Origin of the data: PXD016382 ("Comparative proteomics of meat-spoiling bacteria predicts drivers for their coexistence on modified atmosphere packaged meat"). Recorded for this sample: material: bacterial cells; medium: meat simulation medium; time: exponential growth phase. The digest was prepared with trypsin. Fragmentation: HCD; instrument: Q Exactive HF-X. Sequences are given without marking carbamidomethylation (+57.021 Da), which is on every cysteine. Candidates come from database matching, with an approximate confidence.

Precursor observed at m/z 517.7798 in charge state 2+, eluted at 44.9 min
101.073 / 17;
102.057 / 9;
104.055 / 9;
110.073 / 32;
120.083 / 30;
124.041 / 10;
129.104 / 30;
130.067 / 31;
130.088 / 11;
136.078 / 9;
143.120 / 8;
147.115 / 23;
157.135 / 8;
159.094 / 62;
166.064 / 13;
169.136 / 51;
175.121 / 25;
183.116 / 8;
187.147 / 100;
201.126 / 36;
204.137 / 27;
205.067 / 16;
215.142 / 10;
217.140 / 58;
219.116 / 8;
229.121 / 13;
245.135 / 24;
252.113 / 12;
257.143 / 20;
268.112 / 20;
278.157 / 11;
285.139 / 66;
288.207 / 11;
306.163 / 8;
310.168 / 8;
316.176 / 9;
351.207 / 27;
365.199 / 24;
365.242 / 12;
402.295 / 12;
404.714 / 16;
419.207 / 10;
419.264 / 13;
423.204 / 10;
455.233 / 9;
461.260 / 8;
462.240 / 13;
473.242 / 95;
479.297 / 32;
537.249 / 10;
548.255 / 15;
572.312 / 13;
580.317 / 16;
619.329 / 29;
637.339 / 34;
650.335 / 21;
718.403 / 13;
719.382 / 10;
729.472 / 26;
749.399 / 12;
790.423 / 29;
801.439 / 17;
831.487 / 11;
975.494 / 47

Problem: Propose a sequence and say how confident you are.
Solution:
- IMAFVPGDGK, 0.99

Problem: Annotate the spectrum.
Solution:
104.055: immonium M
120.083: immonium F
129.104: y1-H2O
130.088: y1-NH3
147.115: y1
204.137: y2
217.140: a2
245.135: b2
316.176: b3
455.233: y5-H2O
473.242: y5
572.312: y6
719.382: y7
790.423: y8

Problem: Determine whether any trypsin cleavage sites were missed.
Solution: It has none.

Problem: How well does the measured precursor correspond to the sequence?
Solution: Theoretical m/z = 517.7706, thus error = +17.8 ppm.